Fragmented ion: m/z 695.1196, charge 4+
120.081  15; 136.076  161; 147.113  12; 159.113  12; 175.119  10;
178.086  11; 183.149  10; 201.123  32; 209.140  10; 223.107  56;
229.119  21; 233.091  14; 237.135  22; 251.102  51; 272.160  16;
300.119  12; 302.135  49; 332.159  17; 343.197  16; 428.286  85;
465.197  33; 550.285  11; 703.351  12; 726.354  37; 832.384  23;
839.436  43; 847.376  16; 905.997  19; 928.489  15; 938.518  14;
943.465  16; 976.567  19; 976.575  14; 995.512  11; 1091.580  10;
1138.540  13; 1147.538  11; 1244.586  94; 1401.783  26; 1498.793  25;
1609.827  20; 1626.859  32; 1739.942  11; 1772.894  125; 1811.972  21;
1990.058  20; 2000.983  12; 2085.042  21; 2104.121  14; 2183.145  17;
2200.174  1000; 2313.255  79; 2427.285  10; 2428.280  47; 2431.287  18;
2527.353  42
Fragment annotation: no assignments
Proposed sequence: none found

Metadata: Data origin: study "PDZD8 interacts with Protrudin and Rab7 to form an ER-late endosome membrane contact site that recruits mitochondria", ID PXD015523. Sample from Homo sapiens. DSP-crosslinked HCT116 lysates; antibody pull-down on protein G magnetic beads, on-column trypsin digestion, C18 StageTips; 50 cm PepMap column, 140 min gradient, Q Exactive Plus, data-dependent top-10 HCD; MaxQuant/Andromeda peak lists. Proteolysis was carried out with trypsin. Run on Q Exactive Plus. Charge deconvolution was applied to those fragments whose charge was readable.